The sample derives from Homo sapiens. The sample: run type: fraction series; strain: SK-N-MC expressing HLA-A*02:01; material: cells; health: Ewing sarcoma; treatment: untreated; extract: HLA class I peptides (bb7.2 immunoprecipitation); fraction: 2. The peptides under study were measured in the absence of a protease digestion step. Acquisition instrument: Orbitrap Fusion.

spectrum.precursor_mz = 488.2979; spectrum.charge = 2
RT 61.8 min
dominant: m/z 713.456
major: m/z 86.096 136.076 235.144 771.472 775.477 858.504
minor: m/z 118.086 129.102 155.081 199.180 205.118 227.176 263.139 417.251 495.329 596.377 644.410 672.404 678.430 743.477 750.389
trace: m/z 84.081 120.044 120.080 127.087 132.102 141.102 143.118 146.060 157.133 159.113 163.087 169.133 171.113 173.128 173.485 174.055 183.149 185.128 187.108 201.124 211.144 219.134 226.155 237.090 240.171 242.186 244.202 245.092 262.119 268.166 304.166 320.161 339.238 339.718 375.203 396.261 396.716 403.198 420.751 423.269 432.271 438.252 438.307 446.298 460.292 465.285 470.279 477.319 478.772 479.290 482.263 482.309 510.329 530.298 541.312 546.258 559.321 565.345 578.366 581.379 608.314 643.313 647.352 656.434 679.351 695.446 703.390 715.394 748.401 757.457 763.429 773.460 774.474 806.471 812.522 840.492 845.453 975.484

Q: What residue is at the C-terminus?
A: Valine [V].

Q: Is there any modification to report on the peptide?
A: None to report.

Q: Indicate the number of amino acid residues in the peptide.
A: A total of 9 residues.

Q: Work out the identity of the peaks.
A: {"imm K-NH3": 84.081, "imm L/I": 86.096, "y1": 118.086, "int(GP-CO)": 127.087, "imm Y": 136.076, "int(GP)": 155.081, "int(PL-CO)": 183.149, "y2-H2O": 201.124, "int(PL)": 211.144, "y2": 219.134, "a2": 235.144, "int(LK)": 242.186, "b2": 263.139, "int(GPL)": 268.166, "b3": 320.161, "int(PLK)": 339.238, "int(GPLK)": 396.261, "b8-H2O++": 420.751, "int(PLKV)": 438.307, "y4": 446.298, "prec-H2O++": 479.290, "b5": 530.298, "y6": 656.434, "y7-H2O": 695.446, "y7": 713.456, "b7": 757.457, "y8": 812.522, "b8-H2O": 840.492, "b8": 858.504}

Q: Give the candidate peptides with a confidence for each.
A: YVGPLKVTV
Est. probability: 0.99

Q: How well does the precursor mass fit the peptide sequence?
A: Using the theoretical m/z of 488.2973, one obtains an error of +1.2 ppm.

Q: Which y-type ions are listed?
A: y1, y2, y4, y6, y7 and y8.